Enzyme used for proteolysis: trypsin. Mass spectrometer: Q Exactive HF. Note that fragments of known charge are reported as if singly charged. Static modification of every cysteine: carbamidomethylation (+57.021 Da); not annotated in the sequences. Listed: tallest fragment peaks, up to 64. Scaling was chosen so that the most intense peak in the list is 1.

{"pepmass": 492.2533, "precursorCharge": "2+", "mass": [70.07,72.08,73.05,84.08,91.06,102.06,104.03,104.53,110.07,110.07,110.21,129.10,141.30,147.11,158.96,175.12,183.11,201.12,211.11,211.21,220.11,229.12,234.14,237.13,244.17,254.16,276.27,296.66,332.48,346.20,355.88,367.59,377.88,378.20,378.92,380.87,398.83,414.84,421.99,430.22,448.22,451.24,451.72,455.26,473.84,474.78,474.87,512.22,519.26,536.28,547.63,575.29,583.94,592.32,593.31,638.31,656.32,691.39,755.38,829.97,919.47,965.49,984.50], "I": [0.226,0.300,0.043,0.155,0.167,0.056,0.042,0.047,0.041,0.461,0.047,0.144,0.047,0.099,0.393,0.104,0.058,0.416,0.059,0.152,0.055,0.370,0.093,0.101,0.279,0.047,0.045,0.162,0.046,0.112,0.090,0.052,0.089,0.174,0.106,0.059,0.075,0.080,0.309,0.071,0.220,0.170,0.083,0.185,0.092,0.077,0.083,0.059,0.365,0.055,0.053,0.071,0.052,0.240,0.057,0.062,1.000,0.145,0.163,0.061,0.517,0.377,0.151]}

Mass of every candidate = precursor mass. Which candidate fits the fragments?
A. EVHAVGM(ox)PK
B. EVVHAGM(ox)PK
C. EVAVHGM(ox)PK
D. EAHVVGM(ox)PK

B

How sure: very high, 99%
Interpreted peaks: 70.07 [Imm-P], 72.08 [Imm-V], 84.08 [Imm-K-NH3], 102.06 [a1], 110.07 [Imm-H], 129.10 [y1-H2O], 147.11 [y1], 201.12 [a2], 211.11 [b2-H2O], 229.12 [b2], 237.13 [int. VH], 244.17 [y2], 346.20 [y7-CH4SO^2], 378.20 [y7^2], 448.22 [y4], 455.26 [y5-CH4SO], 519.26 [y5], 536.28 [b5], 575.29 [b6-H2O], 592.32 [y6-CH4SO], 593.31 [b6], 656.32 [y6], 691.39 [y7-CH4SO], 755.38 [y7]